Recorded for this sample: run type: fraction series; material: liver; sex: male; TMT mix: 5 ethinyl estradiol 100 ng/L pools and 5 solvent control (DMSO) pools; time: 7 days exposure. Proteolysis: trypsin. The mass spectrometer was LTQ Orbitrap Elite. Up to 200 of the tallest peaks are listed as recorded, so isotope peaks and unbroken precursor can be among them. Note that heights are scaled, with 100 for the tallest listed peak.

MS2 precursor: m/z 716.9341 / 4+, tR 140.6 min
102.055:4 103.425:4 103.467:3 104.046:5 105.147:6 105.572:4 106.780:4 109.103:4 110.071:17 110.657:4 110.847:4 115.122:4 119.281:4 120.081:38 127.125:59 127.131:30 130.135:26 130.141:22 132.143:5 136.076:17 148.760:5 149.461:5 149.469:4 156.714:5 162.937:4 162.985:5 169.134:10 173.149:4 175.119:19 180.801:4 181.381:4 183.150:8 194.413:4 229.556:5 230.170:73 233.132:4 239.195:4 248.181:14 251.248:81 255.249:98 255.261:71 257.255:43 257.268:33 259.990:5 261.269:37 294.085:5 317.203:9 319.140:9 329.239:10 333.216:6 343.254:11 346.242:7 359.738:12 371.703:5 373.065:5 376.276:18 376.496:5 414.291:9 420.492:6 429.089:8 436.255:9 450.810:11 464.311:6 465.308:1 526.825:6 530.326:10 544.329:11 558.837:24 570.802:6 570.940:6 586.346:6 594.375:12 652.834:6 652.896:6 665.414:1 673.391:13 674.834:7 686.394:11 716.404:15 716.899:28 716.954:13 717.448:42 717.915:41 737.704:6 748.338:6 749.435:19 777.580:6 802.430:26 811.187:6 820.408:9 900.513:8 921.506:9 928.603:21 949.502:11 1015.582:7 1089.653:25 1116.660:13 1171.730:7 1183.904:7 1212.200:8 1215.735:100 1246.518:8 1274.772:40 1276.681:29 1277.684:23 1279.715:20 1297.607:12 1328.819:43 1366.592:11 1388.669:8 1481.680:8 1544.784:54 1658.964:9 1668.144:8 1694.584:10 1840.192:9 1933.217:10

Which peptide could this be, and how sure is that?
1) [+229.1629]-MK[+229.1629]PLMGVIYVPLTDK[+229.1629]DK[+229.1629] (prob. 0.99)

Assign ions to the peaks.
376.276,y1
1274.772,y7
359.738,b2++
928.603,b4
530.326,b5++
1116.660,b6
558.837,b6++
1215.735,b7
1328.819,b8
333.216,a1
136.076,imm(Y)
230.170,cleaved tag
127.125,tag reporter
127.131,tag reporter
130.135,tag reporter
130.141,tag reporter

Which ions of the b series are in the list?
b2, b4, b5, b6, b7 and b8.